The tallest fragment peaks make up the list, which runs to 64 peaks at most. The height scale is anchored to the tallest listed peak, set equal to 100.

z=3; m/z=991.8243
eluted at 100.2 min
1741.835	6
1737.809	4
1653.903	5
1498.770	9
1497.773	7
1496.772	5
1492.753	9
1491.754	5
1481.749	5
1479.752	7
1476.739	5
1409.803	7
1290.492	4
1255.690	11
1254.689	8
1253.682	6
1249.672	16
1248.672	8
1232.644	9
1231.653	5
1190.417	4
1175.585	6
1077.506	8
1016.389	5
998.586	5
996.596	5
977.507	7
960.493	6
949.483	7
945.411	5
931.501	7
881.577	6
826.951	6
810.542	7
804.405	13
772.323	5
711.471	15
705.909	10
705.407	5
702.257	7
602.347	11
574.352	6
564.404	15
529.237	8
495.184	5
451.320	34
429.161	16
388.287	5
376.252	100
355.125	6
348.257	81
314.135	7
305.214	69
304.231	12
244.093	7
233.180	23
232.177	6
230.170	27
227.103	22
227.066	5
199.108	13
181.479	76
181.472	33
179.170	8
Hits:
1) [+304.2071]-APESDTGDEDQDQERDAVFLK[+304.2071]	99%
Modified residues: a TMTpro tag on the N-terminus and a TMTpro tag on K21
Formula: C113[13C]14H199N29[15N]4O48
Calculated monoisotopic mass: 2972.4496 Da
Precursor mass error: +0.5 ppm
Matched intensity: 48%
Cleavages seen: 12 of 20
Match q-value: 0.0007
From protein: Erythrocyte membrane protein band 4.1 like 1 (Epb41l1, E9PV14)
Location: 1252-1272
Organism: Mus musculus
Observed mass: 2972.451 Da
Residues the ladder does not order: P2-E3, S4-D5, T6-D8, E9-D10, Q11-D12, Q13-R15
Assigned peaks: intact tag at 305.214, internal-PES at 314.135, a(1) at 348.257, b(1) at 376.252, internal-PESD at 429.161, y(1) at 451.320, internal-DQER at 529.237, y(2) at 564.404, a(3) at 574.352, b(3) at 602.347, y(9)++ at 705.407, y(3) at 711.471, b(5) at 804.405, y(4) at 810.542, y(11)++ at 826.951, y(5) at 881.577, y(6) at 996.596, b(8) at 1077.506, y(9) at 1409.803

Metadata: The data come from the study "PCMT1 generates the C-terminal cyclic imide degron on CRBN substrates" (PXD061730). The study's record names Homo sapiens and Mus musculus. Proteolytic enzyme: trypsin. The instrument in this experiment was Orbitrap Eclipse; ions were fragmented by HCD.